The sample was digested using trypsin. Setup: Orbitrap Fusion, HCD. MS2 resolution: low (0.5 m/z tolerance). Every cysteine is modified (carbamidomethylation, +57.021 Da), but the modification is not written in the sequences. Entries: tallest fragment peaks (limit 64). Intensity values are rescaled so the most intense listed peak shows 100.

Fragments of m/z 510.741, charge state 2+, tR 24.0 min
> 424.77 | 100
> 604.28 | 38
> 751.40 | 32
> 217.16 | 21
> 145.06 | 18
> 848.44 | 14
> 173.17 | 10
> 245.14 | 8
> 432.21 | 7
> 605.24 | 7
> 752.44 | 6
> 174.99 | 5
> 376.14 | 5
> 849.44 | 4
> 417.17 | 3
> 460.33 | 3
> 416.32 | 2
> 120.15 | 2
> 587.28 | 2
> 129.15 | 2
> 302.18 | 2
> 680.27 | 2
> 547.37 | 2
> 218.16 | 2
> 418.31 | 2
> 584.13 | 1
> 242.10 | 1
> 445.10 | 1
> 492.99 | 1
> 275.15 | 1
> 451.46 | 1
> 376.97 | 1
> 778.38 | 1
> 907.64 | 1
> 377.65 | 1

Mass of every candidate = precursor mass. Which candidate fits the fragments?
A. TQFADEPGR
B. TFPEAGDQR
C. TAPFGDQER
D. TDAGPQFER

The peptide is TAPFGDQER (C).

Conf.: secure, 99%
Marked peaks:
imm. F 120.15
a2 145.06
b2 173.17
y6(2+) 376.14
b4 417.17
y7(2+) 424.77
y3 432.21
y8(2+) 460.33
y5-NH3 587.28
y5 604.28
y5 M+1 605.24
y6 751.40
y6 M+1 752.44
y7 848.44
y7 M+1 849.44